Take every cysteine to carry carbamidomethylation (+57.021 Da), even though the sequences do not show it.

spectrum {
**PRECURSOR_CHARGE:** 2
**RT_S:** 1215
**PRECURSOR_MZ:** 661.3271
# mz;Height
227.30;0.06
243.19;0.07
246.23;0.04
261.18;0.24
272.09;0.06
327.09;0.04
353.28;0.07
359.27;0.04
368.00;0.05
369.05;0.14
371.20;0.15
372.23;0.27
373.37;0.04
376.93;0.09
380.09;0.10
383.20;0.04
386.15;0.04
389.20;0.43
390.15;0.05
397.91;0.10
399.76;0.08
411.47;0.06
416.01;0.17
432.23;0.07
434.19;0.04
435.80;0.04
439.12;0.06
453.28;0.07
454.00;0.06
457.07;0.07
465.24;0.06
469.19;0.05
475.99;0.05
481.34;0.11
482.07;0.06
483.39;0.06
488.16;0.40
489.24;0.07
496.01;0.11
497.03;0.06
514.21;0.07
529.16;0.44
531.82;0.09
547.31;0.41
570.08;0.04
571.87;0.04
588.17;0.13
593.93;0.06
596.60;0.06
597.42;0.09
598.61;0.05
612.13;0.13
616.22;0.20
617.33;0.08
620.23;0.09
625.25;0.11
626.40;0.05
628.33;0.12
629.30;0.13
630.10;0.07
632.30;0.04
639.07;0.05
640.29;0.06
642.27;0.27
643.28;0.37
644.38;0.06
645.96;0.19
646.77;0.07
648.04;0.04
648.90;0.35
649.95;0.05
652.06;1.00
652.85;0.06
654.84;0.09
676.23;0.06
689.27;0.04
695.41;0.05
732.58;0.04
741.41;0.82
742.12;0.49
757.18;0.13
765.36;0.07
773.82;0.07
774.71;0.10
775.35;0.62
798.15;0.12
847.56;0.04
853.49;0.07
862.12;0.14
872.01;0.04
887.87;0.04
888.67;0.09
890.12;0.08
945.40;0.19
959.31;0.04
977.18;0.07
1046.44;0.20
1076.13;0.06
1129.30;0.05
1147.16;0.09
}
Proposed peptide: AGM(+15.99)TGIEVDSVAR, 0.99
Chemical formula: C53H92N16O21S
Theoretical neutral mass: 1320.6344 Da
Error: +4.0 ppm
Share of listed intensity explained: 31%
Source protein: Xaa-Pro aminopeptidase (C8U37_10998, A0A2T5IKI3)
Residues: 257-269
Neutral mass: 1320.640 Da
Stretches of unproven order: A1-G2, V8-D9, S10-V11, A12-R13
Assigned peaks: 246.23 is y2; 432.23 is y4; 775.35 is y7; 888.67 is y8; 945.40 is y9; 1046.44 is y10; 597.42 is y11(2+); 376.93 is b4; 434.19 is b5; 676.23 is b7; 628.33 is y6-18; 629.30 is y6-17; 416.01 is b5-18; 959.31 is b10-18; 529.16 is b6-18 or y5-18; 547.31 is y5 or b6; 757.18 is b8-18 or y7-18; 652.06 is precursor-18(2+)

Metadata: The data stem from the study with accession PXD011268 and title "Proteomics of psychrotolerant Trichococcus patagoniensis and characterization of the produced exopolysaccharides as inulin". Species sampled: Trichococcus patagoniensis. Sample details: strain: DSM 18806T; material: cells; treatment: growth at 30 °C; extract: French press lysate, in-gel tryptic digest; fraction: gel slice b. Digest: trypsin. The mass spectrometer used was LTQ Orbitrap, with CID as the fragmentation method. Fragment m/z values are accurate only to about 0.5.